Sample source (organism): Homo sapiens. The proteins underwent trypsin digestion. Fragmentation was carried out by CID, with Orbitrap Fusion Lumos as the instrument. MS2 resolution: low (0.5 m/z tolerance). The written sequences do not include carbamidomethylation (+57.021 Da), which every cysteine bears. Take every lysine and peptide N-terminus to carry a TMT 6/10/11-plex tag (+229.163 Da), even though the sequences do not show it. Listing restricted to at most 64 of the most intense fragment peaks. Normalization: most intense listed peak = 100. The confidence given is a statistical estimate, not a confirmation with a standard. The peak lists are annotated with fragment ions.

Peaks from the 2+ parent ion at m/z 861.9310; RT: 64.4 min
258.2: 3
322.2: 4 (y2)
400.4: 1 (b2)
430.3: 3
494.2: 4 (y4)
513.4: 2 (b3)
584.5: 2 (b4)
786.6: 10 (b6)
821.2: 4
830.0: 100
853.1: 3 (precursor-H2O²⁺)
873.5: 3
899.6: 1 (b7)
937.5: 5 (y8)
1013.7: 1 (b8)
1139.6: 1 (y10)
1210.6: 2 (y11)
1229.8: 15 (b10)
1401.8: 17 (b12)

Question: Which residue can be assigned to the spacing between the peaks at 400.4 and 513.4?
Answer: Gap 113.0: leucine or isoleucine (L/I), residue mass 113.1.

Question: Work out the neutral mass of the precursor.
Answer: 1721.847 Da, which is the difference m/z − 1.00728 multiplied by 2.

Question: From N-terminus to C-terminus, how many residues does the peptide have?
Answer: A total of 14 residues.

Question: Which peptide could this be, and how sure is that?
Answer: GLLASDLNTDGDM[+15.9949]R (confidence 99%)